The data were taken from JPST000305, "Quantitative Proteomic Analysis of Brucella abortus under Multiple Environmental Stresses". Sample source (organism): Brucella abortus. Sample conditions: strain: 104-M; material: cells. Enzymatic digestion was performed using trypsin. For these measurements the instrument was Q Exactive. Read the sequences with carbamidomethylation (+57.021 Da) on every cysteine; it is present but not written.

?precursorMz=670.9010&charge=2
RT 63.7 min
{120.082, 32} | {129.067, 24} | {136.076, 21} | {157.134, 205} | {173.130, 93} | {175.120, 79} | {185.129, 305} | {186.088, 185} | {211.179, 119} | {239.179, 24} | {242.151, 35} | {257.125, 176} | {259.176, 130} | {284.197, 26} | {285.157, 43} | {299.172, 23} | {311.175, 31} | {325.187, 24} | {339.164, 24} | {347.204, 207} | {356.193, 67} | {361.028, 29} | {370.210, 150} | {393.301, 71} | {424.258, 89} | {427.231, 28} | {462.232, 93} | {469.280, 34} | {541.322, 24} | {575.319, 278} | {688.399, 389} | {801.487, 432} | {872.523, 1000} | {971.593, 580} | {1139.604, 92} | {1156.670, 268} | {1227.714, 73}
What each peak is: 175.120 = y1 +R; 347.204 = y3 +AT; 462.232 = y4 +D; 575.319 = y5 +L; 688.399 = y6 +L; 801.487 = y7 +L; 872.523 = y8 +A; 971.593 = y9 +V; 1156.670 = y11 +GQ; 1227.714 = y12 +A; 185.129 = b2 +LA; 242.151 = b3 +G; 370.210 = b4 +Q; 469.280 = b5 +V; 541.322 = y10-18(2+); 157.134 = a2; 129.067 = int. AG; 186.088 = int. GQ; 257.125 = int. AGQ; 284.197 = int. VAL; 285.157 = int. GQV; 299.172 = int. QVA; 356.193 = int. AGQV
Match: LAGQVALLLDATR
Posterior probability: 0.99
Modifications: none
Molecular formula: C59H105N17O18
Matched intensity: 85%
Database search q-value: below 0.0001
Source protein: YicC family protein (BruAb1_0485, Q57EQ4)